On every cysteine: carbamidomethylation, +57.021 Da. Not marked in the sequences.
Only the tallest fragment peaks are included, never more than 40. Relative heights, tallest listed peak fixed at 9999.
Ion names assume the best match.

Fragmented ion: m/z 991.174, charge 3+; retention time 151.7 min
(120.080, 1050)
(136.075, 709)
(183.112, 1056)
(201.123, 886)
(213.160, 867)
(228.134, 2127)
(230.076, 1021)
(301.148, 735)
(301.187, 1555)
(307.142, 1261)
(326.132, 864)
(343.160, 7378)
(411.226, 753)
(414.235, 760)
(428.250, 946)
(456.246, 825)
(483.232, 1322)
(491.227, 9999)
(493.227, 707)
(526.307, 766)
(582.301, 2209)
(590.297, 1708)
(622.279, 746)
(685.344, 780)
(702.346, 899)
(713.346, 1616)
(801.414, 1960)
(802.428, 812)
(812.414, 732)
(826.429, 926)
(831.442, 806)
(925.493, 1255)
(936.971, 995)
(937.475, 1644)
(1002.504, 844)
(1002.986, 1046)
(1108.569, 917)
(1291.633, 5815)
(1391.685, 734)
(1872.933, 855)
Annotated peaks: y2 at 307.142; y4 at 491.227; y5 at 590.297; y7 at 831.442; y11 at 1291.633; y16 at 1872.933; y16 2+ at 936.971; y17 2+ at 1002.504; y19 2+ at 1108.569; b2 at 228.134; b3 at 343.160; b4 at 456.246; b3-NH3 at 326.132; a4 at 428.250; internal-VL at 213.160; internal-ND at 230.076; internal-NSV at 301.148; internal-LNSV at 414.235; internal-PTFH at 483.232; internal-PTFHV at 582.301; internal-PFTDLQ at 702.346; imm. F at 120.080; y16 2+ isotope at 937.475
Proposed sequence: LNDLNSVLVMPTFHVPFTDLQVPSCK
Certainty: 0.90
Other possibilities: none found
Theoretical neutral mass: 2970.4983 Da | Share of listed intensity explained: 73% | Protein's organism: Homo sapiens | Residues the ladder does not order: L1-N2, N5-V7, L8-V9, P11-V15, P16-D19, L20-Q21, P23-S24, C25-K26

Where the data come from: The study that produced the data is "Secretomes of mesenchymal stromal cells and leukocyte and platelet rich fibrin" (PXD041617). Organism: Homo sapiens. The study compares the secreted proteome of human bone marrow mesenchymal stromal cells with that of leukocyte- and platelet-rich fibrin, an established growth-factor therapy, in the context of wound healing and regeneration. Conditioned media from three donors per group were analysed by label-free quantitative proteomics, with an additional pooled sample per group. Proteins were proteolysed with trypsin. MS2 spectra: HCD, acquired on LTQ Orbitrap Elite.